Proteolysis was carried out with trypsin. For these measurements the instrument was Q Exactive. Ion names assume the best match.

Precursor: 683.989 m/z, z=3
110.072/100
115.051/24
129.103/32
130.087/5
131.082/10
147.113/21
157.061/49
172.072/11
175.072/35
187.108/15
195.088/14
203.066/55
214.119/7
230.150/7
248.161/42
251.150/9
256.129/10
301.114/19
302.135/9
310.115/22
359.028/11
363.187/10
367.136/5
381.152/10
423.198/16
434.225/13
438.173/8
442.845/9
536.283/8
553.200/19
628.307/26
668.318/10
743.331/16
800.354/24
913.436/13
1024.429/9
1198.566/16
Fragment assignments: 110.072 (immonium H); 129.103 (y(1)-H2O); 130.087 (y(1)-NH3); 147.113 (y(1)); 172.072 (internal-NG); 175.072 (a(2)); 195.088 (internal-HG); 203.066 (b(2)); 214.119 (internal-VN); 230.150 (y(2)-H2O); 248.161 (y(2)); 251.150 (internal-IH); 301.114 (internal-NGE); 302.135 (b(3)); 310.115 (internal-HGD); 363.187 (y(3)); 367.136 (internal-GN[Deamidated]GH); 381.152 (internal-N[Deamidated]GHA); 423.198 (internal-IHGD); 434.225 (y(4)); 628.307 (y(6)); 668.318 (y(13)^2); 743.331 (y(7)); 800.354 (y(8)); 913.436 (y(9)); 1024.429 (b(10)); 1198.566 (y(12))
Candidate: SDVNGEIHGDILGN[Deamidated]GHADTK (0.99)
Formula: C84H132N26O34
Calculated monoisotopic mass: 2048.9399 Da
Intensity explained: 77%
Backbone bonds with an ion: 13 of 19
Precursor neutral mass: 2048.945 Da